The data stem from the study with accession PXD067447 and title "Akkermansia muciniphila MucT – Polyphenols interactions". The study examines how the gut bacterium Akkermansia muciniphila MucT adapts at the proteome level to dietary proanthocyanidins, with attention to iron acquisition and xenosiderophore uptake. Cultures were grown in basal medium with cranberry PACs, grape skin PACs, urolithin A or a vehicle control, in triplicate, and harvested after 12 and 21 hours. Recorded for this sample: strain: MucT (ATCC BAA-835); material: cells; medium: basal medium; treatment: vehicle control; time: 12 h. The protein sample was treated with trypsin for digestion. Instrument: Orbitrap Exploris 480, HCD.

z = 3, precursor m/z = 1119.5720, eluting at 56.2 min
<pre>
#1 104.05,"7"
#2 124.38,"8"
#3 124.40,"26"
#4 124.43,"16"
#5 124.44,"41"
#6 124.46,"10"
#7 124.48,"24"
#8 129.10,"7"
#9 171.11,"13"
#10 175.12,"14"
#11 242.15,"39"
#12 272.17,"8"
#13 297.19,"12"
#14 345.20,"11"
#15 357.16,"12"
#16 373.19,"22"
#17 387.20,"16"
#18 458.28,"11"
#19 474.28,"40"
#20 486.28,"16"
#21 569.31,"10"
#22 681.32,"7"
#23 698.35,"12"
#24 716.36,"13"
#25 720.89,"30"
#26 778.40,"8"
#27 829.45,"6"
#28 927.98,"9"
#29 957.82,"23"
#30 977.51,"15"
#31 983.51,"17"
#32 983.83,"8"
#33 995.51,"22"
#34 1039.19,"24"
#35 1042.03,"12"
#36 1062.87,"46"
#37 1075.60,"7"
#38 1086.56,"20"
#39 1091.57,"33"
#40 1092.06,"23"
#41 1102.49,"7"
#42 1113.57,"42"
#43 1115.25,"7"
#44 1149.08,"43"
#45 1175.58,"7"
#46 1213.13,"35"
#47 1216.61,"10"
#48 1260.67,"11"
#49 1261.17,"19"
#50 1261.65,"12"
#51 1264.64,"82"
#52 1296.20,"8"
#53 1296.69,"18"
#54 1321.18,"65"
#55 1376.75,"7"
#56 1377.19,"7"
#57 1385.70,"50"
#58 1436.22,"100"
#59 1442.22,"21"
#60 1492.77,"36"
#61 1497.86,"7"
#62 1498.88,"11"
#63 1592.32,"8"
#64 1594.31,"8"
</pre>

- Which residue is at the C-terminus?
  Arginine, i.e. R.

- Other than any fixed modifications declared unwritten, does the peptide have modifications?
  None.

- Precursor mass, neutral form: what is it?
  By the relation M = (m/z − 1.00728) × 3, M is 3355.694 Da.

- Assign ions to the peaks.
  175.12 -> y1, 474.28 -> y3, 983.51 -> y7, 720.89 -> y11++, 778.40 -> y12++, 927.98 -> y15++, 977.51 -> y16++, 1042.03 -> y17++, 1091.57 -> y18++, 1149.08 -> y19++, 1213.13 -> y20++, 1264.64 -> y21++, 1321.18 -> y22++, 1385.70 -> y23++, 1436.22 -> y24++, 1492.77 -> y25++, 1039.19 -> y26+++, 1062.87 -> y27+++, 1086.56 -> y28+++, 171.11 -> b2, 242.15 -> b3, 373.19 -> b4, 486.28 -> b5, 716.36 -> b7, 829.45 -> b8, 1175.58 -> b11, 1442.22 -> b26++, 1377.19 -> y23-NH3++, 569.31 -> b6-H2O, 698.35 -> b7-H2O, 345.20 -> a4, 458.28 -> a5, 1113.57 -> prec-H2O+++, 387.20 -> int AAML, 104.05 -> imm. M

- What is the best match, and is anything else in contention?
  VAAMLTELCKDVEVAVEDISKETRHDLWR (confidence 99%)